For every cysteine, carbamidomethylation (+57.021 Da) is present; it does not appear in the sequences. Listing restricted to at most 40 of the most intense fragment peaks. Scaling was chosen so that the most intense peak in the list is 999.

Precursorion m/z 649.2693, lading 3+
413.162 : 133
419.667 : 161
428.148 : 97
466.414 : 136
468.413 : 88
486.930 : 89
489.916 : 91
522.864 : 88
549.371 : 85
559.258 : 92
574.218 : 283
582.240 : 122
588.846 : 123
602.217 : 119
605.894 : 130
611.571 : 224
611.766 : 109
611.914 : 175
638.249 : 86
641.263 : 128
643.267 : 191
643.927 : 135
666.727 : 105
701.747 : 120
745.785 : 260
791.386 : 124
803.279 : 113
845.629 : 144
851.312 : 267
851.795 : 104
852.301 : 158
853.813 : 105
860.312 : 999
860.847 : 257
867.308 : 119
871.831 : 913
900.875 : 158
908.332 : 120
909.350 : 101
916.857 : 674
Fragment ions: none made
Candidate sequences: unidentified
Observed mass: 1944.786 Da

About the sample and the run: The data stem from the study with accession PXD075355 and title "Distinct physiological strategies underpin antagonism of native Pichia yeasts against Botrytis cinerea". Species in the dataset: Pichia kudriavzevii and Pichia kluyveri. Tryptic peptides (200 ng) separated on nanoElute C18 column with 20-min gradient; timsTOF Pro 2, DDA-PASEF, m/z 100–1700, label-free; identification with PEAKS. Conditions of this sample: material: cells from culture; treatment: mono-culture. For digestion, trypsin was used. Spectra were acquired on timsTOF Pro.